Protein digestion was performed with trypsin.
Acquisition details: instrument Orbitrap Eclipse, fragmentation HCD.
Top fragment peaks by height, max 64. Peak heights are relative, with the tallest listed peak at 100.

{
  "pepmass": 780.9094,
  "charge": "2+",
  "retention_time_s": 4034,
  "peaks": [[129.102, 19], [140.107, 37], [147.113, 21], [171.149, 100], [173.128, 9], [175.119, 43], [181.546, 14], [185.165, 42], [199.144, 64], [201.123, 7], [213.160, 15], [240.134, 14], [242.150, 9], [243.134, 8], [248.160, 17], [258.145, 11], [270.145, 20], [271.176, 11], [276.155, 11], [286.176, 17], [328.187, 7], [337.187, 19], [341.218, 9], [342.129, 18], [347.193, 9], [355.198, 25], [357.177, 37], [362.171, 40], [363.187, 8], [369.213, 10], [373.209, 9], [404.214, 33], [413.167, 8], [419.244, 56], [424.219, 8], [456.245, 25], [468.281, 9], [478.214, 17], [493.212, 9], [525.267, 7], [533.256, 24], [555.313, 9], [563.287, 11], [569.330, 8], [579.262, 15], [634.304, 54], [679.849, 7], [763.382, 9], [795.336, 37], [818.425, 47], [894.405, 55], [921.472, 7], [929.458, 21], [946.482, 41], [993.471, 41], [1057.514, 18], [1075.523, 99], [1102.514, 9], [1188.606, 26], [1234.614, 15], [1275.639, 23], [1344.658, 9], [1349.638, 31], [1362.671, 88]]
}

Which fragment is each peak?
147.113: y1 +K, 276.155: y2 +E, 347.193: y3 +A, 404.214: y4 +G, 533.256: y5 +E, 634.304: y6 +T, 818.425: y7 +K(prop), 946.482: y8 +Q, 1075.523: y9 +E, 1188.606: y10 +I, 1275.639: y11 +S, 1362.671: y12 +S, 199.144: b2 +VV, 286.176: b3 +S, 373.209: b4 +S, 129.102: y1-H2O, 258.145: y2-H2O, 929.458: y8-NH3, 1057.514: y9-H2O, 1344.658: y12-H2O, 355.198: b4-H2O, 468.281: b5-H2O, 171.149: a2, 173.128: SI-CO internal, 201.123: SI internal, 243.134: IE internal, 555.313: IEQK(prop) internal

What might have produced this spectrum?
1) VVSSIEQK(prop)TEGAEK | very likely, 90%

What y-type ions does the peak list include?
y1, y2, y3, y4, y5, y6, y7, y8, y9, y10, y11 and y12.

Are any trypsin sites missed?
No missed cleavages.